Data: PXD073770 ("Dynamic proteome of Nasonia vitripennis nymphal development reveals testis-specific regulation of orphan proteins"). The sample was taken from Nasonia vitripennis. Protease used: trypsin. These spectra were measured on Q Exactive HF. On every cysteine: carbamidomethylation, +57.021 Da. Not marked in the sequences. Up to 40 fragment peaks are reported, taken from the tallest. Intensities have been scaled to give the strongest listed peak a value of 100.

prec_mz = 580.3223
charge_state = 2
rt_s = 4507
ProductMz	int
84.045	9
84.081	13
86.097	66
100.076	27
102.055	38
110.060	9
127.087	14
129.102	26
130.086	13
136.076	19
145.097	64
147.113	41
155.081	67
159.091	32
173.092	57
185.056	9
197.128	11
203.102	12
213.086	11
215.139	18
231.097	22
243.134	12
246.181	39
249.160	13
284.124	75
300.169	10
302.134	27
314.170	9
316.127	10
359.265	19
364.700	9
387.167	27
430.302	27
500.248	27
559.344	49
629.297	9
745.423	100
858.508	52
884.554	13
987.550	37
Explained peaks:
- 147.11: y1
- 246.18: y2
- 359.27: y3
- 430.30: y4
- 559.34: y5
- 745.42: y6
- 858.51: y7
- 987.55: y8
- 173.09: b2
- 302.13: b3
- 129.10: y1-H2O
- 130.09: y1-NH3
- 364.70: y6-NH3++
- 155.08: b2-H2O
- 284.12: b3-H2O
- 145.10: a2
- 203.10: internal TE-CO
- 213.09: internal TE-H2O
- 215.14: internal EL-CO
- 231.10: internal TE
- 243.13: internal EL
- 300.17: internal LW
- 314.17: internal EAI
- 316.13: internal WE
- 387.17: internal WEA
- 500.25: internal LWEA
- 84.05: immonium E-H2O
- 84.08: immonium K-NH3
- 86.10: immonium L/I
- 102.06: immonium E
- 159.09: immonium W
Proposed sequence: ATELWEAIVK - very high, 99%
Modified residues: none
Formula: C54H86N12O16
Error: +1.4 ppm
Intensity explained: 89%
Cleavages seen: 8 of 9
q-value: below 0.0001
Neutral mass: 1158.630 Da